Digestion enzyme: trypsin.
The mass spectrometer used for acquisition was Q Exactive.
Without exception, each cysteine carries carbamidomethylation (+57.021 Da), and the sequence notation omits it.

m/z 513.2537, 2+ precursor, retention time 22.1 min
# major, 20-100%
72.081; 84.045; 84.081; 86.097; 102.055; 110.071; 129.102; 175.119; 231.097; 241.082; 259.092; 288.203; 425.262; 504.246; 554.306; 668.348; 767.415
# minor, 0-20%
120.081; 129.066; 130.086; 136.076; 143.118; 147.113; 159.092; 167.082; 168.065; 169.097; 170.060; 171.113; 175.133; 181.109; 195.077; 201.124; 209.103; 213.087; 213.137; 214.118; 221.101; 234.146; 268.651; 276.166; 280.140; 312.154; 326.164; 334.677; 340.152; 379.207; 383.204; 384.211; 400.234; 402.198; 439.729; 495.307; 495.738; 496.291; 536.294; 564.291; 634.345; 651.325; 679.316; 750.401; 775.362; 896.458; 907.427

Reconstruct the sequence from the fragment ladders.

The neutral mass of the precursor (m/z 513.2537, 2+) is 1024.493 Da.

Series: y; read from: C-terminus; start: water plus a proton (19.018):
y1 175.119: +156.101 = R
y2 288.203: +113.084 = L/I
y3 425.262: +137.059 = H
y4 554.306: +129.044 = E
y5 668.348: +114.042 = N
y6 767.415: +99.067 = V
y7 896.458: +129.043 = E
From the last y ion up to MH+: 129.04 = E

We match the spectrum to EEVNEHLR, calculated mass 1024.494 Da. The mass differences alone cannot distinguish L from I.

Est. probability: 99%
Peaks accounted for:
72.08  V immonium
84.05  E-H2O immonium
86.10  L/I immonium
102.06  a1
110.07  H immonium
175.12  y1
214.12  int VN
231.10  a2
241.08  b2-H2O
259.09  b2
268.65  y4-H2O++
288.20  y2
326.16  y5-NH3++
334.68  y5++
340.15  b3-H2O
384.21  y6++
425.26  y3
439.73  y7-H2O++
504.25  precursor-H2O++
536.29  y4-H2O
554.31  y4
651.33  y5-NH3
668.35  y5
767.42  y6
896.46  y7